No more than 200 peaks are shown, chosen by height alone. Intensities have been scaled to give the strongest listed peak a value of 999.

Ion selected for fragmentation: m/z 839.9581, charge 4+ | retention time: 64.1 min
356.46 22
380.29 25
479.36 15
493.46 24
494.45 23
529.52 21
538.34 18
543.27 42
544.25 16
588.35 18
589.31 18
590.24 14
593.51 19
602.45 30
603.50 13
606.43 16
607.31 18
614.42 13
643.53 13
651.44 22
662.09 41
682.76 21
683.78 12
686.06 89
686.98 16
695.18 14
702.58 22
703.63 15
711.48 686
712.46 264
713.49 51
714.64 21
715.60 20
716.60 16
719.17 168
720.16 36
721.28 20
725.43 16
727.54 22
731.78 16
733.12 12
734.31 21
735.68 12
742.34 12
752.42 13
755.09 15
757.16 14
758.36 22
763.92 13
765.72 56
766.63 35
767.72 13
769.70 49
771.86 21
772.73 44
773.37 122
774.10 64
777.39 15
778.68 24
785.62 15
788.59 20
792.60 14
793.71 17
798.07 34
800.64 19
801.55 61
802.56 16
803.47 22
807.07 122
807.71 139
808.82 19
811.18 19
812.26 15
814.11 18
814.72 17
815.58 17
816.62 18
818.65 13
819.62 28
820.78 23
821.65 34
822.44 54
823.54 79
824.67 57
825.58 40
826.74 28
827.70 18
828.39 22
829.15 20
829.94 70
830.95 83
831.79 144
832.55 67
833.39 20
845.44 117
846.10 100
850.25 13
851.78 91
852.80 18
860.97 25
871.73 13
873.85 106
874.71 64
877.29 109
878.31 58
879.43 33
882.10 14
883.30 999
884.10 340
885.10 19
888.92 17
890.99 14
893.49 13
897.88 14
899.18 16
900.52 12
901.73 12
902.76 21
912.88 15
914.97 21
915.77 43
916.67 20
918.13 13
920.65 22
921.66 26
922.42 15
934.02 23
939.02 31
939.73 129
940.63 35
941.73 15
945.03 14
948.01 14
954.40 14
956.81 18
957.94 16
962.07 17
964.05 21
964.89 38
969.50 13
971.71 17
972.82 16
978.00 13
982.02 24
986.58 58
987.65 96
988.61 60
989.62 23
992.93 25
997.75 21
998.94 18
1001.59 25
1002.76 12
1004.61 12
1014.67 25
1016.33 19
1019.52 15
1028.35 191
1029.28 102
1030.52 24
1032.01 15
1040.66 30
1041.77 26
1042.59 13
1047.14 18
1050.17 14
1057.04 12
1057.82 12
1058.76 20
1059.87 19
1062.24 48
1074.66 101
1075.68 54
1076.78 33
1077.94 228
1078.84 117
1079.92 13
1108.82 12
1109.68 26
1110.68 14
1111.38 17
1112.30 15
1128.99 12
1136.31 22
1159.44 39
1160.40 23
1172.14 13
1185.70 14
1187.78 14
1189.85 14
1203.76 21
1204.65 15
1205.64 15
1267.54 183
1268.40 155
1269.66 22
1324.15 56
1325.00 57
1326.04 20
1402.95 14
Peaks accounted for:
y5: 543.27
y7 +PA: 711.48
y9 +DI: 939.73
y10 +T: 1040.66
b17^2+: 851.78
b21^2+: 1028.35
b21^3+: 686.06
b22^2+ +V: 1077.94
b22^3+: 719.17
b23^3+ +Y: 773.37
b25^2+ +TD: 1267.54
b25^3+: 845.44
b16-H2O^2+ or b24^3+: 807.07
b26^3+ or y18-H2O^2+: 883.30
y5 13C: 544.25
y7 13C: 712.46
y9 13C: 940.63
Leading candidate: DLLPHPVLGRPPAPLGAPQGAVYTDIPAPEAAR
Chance of being right: 90%
Chemical formula: C153H242N42O43
Theoretical neutral mass: 3355.8041 Da
Precursor mass error: -0.2 ppm
Cleavages seen: 8 of 32
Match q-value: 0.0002
Source protein: Homeobox protein Hox-C13 (HOXC13, P31276)
Protein's organism: Homo sapiens
Residues the ladder does not order: D1-A17, P18-A21, P27-A28, P29-R33

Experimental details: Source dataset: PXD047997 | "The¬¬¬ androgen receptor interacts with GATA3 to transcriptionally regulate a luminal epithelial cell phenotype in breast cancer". The sample was taken from Homo sapiens. Experimental condition: material: breast cancer cell line chromatin; extract: chromatin immunoprecipitation (RIME). Peptides were produced with trypsin as the protease. The spectra come from LTQ Orbitrap Velos, and fragmentation was by CID. Fragment tolerance: 0.5 m/z.